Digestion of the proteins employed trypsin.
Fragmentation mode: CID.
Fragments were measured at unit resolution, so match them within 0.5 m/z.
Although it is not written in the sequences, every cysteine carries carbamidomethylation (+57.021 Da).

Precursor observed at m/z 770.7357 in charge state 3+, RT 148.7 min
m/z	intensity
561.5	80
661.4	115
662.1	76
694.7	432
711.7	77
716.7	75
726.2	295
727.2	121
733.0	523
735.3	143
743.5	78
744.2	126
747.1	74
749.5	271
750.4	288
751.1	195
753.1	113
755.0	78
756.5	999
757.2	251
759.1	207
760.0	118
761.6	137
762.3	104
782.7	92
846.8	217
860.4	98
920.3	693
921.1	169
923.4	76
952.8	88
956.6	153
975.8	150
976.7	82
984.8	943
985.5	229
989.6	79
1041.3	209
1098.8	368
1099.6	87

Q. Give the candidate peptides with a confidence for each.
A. [Carbamyl]-ADLEM[Oxidation]QIESLKEELAYLKK (prob. 0.85)

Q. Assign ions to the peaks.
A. 984.8 = y16++, 920.3 = y15++, 733.0 = y18+++, 694.7 = y17+++, 1098.8 = y18++, 726.2 = y12++, 846.8 = y14++, 1041.3 = y17++, 735.3 = y6, 661.4 = y11++, 860.4 = b7, 782.7 = y13++, 561.5 = y9++, 989.6 = b8, 747.1 = b6

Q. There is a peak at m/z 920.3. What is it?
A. The peak at m/z 920.3 is y15++: the last 15 residues (MQIESLKEELAYLKK), charge 2+.

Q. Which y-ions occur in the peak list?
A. y6, y9, y11, y12, y13, y14, y15, y16, y17 and y18.

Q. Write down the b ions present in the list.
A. b6, b7 and b8.